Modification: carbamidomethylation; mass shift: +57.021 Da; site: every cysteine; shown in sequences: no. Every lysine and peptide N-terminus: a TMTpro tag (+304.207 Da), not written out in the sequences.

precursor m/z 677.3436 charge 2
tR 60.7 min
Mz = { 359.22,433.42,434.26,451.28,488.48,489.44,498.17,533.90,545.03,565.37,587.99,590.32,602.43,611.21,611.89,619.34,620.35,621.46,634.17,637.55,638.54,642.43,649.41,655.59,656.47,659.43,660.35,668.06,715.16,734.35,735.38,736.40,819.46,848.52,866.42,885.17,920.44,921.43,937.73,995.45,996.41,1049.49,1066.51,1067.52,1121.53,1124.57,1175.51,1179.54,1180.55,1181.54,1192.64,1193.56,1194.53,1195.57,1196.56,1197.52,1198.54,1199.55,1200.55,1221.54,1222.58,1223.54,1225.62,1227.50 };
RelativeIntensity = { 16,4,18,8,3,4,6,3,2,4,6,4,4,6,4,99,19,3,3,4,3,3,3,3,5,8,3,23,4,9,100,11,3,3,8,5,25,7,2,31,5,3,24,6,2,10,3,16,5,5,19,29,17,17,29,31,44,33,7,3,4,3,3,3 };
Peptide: EWDMEALR
How sure: 0.99
Other contenders: none close
PTMs: only the fixed ones
Precursor error: +0.5 ppm
Intensity explained: 50%
Bond coverage: 7 of 7
Protein: Cytoskeleton-associated protein 4 (CKAP4, Q07065)
Protein positions: 304-311
Taxon: Homo sapiens
Measured neutral mass: 1352.673 Da
Fragment annotation: y3 359.22 | b1 434.26 | y5 619.34 | b2 620.35 | b2 iso1 621.46 | y6 734.35 | b3 735.38 | b3 iso1 736.40 | b4 866.42 | y7 920.44 | y7 iso1 921.43 | b5 995.45 | b5 iso1 996.41 | b6 1066.51 | b6 iso1 1067.52 | b7 1179.54 | b7 iso1 1180.55

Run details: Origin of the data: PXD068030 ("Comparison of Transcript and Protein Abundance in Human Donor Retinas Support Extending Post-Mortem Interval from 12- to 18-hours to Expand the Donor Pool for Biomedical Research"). The sample derives from Homo sapiens. The sample: material: retina (macular punch inferior to fovea); mixed in multiplex: post-mortem interval 12 h and 18 h, 7 donors; fraction: high pH fraction 21% acetonitrile. Proteins were digested with trypsin. Instrument: Orbitrap Eclipse, CID. The fragment scans are low resolution (about ±0.5 m/z).